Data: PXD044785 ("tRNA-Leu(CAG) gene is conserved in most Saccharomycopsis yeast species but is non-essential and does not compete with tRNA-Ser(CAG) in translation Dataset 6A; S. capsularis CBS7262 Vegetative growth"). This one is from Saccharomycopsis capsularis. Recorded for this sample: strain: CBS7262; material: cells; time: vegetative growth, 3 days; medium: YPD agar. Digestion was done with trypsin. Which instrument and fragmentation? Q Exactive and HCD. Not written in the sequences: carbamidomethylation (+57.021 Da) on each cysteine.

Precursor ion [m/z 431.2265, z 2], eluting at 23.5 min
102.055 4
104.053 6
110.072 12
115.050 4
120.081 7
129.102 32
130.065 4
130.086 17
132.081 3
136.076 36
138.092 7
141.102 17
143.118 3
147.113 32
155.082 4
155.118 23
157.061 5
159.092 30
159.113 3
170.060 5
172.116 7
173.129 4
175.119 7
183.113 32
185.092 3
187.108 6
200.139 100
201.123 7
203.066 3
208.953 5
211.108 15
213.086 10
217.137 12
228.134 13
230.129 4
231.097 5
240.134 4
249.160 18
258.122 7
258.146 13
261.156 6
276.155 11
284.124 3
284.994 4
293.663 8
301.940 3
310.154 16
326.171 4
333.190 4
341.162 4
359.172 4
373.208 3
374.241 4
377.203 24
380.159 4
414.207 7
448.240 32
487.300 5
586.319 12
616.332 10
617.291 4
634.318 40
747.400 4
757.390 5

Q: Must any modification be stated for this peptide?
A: No modification to report.

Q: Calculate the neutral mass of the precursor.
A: Neutral mass: 860.438 Da; formula: (m/z − 1.00728) × 2.

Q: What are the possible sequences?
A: NLWATEK
Reliability: 99%

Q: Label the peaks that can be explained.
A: immonium E = 102.055, y1-H2O+ = 129.102, y1-NH3+ = 130.086, y1+ = 147.113, immonium W = 159.092, a2+ = 200.139, b2-NH3+ = 211.108, TE-H2O internal = 213.086, b2+ = 228.134, WA-CO internal = 230.129, TE internal = 231.097, WA internal = 258.122, y2-H2O+ = 258.146, y2+ = 276.155, WAT-H2O internal = 341.162, WAT internal = 359.172, y3+ = 377.203, y4+ = 448.240, y5-NH3+ = 617.291, y5+ = 634.318, y6+ = 747.400

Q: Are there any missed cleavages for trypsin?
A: None were missed.

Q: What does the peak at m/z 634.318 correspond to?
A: m/z 634.318 is due to y5+, that is, the last 5 residues (WATEK), charge 1+.

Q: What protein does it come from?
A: Valine--tRNA ligase, mitochondrial (DASC09_010410, A0AAV5QGC9, Saccharomycopsis crataegensis), residues 229 to 235.